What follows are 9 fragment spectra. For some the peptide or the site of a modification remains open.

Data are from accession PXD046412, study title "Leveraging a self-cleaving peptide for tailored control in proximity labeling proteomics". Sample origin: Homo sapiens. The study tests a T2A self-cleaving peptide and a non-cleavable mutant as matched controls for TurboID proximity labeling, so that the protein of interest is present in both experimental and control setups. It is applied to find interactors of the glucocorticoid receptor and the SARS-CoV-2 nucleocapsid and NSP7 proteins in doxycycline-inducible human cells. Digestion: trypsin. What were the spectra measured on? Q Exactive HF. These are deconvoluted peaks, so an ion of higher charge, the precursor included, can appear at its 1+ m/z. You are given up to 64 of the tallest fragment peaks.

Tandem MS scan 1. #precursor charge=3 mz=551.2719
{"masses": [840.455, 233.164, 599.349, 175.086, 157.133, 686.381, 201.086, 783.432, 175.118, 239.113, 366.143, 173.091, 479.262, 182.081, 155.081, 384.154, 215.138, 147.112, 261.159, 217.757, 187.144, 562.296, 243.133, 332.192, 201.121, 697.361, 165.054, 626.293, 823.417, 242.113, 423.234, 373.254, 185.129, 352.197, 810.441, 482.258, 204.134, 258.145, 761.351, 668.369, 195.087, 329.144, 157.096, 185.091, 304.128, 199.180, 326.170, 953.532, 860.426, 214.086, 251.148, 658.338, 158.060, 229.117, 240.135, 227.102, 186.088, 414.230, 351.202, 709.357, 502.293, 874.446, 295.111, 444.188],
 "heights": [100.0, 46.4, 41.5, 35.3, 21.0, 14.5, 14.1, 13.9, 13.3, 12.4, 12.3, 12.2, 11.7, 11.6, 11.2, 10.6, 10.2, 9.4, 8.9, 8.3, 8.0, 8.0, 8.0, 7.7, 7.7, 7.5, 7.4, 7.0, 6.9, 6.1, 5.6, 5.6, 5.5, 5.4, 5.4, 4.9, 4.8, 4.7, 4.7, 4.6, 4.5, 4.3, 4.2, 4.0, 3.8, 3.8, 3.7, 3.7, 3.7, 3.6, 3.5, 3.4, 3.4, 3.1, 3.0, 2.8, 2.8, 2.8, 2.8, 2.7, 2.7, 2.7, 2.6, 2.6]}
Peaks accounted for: nothing assigned
Likeliest peptide: unidentified

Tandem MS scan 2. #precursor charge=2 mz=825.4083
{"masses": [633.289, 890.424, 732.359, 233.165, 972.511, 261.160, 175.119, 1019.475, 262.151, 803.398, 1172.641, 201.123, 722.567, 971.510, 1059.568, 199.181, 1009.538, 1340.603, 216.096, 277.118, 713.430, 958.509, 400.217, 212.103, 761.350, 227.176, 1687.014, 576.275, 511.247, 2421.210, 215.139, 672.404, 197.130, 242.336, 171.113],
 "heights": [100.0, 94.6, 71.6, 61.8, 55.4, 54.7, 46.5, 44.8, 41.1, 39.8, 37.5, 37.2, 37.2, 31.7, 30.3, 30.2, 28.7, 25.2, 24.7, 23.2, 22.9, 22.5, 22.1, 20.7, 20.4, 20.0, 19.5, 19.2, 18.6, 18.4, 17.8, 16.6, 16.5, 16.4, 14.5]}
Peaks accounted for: nothing assigned
Likeliest peptide: unidentified

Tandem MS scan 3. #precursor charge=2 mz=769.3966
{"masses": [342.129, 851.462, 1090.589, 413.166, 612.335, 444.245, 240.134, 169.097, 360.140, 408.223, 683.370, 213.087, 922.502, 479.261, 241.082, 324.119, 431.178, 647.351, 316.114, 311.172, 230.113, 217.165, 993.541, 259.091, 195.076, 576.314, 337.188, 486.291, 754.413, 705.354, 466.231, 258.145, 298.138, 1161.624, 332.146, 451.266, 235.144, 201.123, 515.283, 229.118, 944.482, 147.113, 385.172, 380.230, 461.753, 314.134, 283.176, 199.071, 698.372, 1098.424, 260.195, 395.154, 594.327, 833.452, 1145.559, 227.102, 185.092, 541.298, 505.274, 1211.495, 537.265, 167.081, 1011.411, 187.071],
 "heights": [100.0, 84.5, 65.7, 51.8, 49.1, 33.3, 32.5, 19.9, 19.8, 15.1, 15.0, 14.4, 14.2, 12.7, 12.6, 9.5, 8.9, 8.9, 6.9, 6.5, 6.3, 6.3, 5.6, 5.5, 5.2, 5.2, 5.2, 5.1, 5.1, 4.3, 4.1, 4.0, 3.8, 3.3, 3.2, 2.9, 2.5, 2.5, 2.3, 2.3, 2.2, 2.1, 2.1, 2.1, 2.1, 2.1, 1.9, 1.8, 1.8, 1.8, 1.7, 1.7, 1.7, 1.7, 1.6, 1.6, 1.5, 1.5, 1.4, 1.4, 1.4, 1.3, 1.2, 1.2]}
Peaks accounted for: nothing assigned
Likeliest peptide: unidentified

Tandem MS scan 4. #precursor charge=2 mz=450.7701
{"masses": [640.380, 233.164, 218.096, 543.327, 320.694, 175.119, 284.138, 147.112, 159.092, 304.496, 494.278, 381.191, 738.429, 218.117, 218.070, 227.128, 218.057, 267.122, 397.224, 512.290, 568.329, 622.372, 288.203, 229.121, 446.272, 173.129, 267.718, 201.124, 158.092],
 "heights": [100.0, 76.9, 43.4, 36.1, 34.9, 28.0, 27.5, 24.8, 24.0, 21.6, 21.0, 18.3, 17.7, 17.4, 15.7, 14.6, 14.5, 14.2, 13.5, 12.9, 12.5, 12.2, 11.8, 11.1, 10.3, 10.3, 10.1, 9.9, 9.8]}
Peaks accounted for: nothing assigned
Likeliest peptide: unidentified

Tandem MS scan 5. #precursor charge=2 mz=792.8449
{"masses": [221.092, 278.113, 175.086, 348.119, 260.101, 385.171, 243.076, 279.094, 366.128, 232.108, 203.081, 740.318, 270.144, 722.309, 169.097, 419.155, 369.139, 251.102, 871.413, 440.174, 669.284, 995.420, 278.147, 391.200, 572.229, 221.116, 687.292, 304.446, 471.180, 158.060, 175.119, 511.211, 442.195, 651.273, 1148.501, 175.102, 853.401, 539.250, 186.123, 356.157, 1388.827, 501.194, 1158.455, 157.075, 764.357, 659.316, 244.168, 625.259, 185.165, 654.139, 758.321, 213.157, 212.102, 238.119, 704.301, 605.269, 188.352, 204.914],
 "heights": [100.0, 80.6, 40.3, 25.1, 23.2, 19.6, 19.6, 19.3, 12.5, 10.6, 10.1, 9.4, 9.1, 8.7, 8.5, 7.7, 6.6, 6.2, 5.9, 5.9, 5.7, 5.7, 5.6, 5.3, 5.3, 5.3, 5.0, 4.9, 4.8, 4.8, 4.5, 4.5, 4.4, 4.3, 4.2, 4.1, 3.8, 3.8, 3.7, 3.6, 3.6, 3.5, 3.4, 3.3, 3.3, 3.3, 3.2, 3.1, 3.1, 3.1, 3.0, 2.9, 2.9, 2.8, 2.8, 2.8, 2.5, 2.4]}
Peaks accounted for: nothing assigned
Likeliest peptide: no confident match

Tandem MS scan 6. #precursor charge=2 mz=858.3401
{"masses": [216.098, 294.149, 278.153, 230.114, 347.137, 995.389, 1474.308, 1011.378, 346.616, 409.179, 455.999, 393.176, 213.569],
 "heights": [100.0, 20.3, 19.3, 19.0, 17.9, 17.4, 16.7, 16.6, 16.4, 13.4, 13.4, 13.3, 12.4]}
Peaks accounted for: 294.149 [y2 +M(+15.99)K]; 409.179 [y3 +D]; 1011.378 [y9]; 216.098 [b2 +SQ]; 347.137 [b3 +M]; 230.114 [int. TQ]
Likeliest peptide: SQMTQEASDEAEDM(+15.99)K - 70%; SQM(+15.99)TQEASDEAEDMK - 15%
Localization is not certain.

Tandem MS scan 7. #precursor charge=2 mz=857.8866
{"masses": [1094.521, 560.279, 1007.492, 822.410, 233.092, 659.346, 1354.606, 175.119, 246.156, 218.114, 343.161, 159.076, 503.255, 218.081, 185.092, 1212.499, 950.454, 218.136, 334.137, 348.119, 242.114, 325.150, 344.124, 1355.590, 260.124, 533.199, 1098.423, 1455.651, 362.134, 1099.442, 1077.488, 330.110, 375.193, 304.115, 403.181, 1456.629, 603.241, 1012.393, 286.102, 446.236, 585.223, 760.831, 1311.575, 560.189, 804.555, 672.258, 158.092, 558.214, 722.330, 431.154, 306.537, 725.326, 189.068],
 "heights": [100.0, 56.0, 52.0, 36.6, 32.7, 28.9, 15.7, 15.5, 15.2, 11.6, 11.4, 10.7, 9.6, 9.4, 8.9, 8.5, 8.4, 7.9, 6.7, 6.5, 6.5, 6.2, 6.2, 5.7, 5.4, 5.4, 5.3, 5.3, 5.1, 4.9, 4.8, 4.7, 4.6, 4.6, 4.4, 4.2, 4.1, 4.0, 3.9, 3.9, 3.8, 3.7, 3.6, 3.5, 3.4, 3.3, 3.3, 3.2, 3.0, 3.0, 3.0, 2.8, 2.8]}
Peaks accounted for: 175.119 [y1 +R]; 246.156 [y2 +A]; 560.279 [y5 +AQD]; 1354.606 [b12]; 158.092 [y1-NH3]
Likeliest peptide: RHEAPMQM(+15.99)ASAQDAR - 65%; RHEAPM(+15.99)QMASAQDAR - 25%
Localization is not certain.

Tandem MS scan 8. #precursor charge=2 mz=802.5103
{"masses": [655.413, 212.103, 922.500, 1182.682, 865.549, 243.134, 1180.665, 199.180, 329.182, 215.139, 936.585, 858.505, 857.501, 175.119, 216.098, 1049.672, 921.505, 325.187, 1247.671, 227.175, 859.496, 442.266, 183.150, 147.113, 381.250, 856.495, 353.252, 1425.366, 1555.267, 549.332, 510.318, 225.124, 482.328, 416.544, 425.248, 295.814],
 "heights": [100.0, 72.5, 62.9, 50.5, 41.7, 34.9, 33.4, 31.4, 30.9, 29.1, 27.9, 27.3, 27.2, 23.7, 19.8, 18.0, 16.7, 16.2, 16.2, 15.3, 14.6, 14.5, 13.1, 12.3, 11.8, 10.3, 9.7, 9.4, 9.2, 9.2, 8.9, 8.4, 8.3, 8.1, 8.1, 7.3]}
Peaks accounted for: 147.113 [y1 +K]; 655.413 [y6]; 865.549 [y8 +PL]; 936.585 [y9 +A]; 1049.672 [y10 +L]; 227.175 [b2 +LL]; 442.266 [b4 +SQ]; 199.180 [a2]; 329.182 [int. LSQ]; 381.250 [int. LPGL]
Likeliest peptide: LLSQLLAPLPGLLQK - 99%
Calculated monoisotopic mass: 1603.0073 Da; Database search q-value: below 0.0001; Order not shown by the fragments: S3-Q4, P8-L9, P10-Q14

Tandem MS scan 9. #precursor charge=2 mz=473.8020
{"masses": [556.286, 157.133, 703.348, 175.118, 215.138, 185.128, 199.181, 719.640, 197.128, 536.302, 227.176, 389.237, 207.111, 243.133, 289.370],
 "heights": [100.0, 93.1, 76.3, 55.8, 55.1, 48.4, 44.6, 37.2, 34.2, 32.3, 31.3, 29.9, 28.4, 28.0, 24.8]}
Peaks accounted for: 389.237 [y3 +LEK]; 536.302 [y4 +F]; 185.128 [b2 +AL]; 157.133 [a2]
Likeliest peptide: ALLIFLEK - 70%